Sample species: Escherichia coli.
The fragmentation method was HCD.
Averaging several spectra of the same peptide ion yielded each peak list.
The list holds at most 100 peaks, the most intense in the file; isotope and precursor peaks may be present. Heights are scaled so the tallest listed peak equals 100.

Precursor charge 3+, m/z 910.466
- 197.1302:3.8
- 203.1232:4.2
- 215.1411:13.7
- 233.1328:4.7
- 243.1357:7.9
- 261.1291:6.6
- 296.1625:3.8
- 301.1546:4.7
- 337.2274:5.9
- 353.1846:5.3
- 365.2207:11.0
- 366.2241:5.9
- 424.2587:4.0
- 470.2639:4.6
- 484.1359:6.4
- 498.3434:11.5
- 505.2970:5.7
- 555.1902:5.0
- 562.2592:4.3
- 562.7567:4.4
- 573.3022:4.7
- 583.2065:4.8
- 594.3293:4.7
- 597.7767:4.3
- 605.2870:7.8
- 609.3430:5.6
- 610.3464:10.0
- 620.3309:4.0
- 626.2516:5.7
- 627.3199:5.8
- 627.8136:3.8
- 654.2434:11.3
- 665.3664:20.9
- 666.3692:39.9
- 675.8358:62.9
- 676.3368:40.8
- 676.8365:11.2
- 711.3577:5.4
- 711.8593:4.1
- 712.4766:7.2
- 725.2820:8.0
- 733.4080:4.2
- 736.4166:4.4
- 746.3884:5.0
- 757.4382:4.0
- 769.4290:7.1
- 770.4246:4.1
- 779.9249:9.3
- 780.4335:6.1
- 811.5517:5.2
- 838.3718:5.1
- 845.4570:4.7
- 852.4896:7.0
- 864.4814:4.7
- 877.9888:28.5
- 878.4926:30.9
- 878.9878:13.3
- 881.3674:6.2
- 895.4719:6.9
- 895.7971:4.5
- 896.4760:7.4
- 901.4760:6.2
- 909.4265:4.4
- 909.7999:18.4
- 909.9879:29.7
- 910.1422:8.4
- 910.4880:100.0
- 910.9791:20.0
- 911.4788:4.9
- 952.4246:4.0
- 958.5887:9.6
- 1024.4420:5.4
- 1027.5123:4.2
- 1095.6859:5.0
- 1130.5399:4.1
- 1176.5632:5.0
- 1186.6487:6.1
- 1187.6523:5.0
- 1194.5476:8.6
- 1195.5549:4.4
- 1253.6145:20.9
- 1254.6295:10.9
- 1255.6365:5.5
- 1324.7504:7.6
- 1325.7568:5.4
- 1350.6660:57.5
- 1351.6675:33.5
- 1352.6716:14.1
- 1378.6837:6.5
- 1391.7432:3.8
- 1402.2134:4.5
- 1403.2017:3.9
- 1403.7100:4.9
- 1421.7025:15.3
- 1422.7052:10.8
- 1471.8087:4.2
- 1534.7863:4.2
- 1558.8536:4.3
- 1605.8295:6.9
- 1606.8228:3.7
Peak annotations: y4 = 505.2970; y5 +D = 620.3309; y6 +I = 733.4080; y7 +Y = 896.4760; y8 +M = 1027.5123; y10 +PE = 1253.6145; y10++ = 627.3199; y11 +P = 1350.6660; y11++ = 675.8358; y12 +A = 1421.7025; y12++ = 711.3577; y13 +I = 1534.7863; y14 +A = 1605.8295; y10++ 13C = 627.8136; y11++ 13C = 676.3368; y11++ 13C2 = 676.8365; y12++ 13C = 711.8593; y10 13C = 1254.6295; y10 13C2 = 1255.6365; y11 13C = 1351.6675; y11 13C2 = 1352.6716; y12 13C = 1422.7052; y14 13C = 1606.8228
Peptide matches:
#1 K[+68.0262]ELAGVAGC[+57.0215]AVAIAPPEMYIDMAKR - 99%
Calculated monoisotopic mass: 2728.3751 Da
Cleavages seen: 10 of 24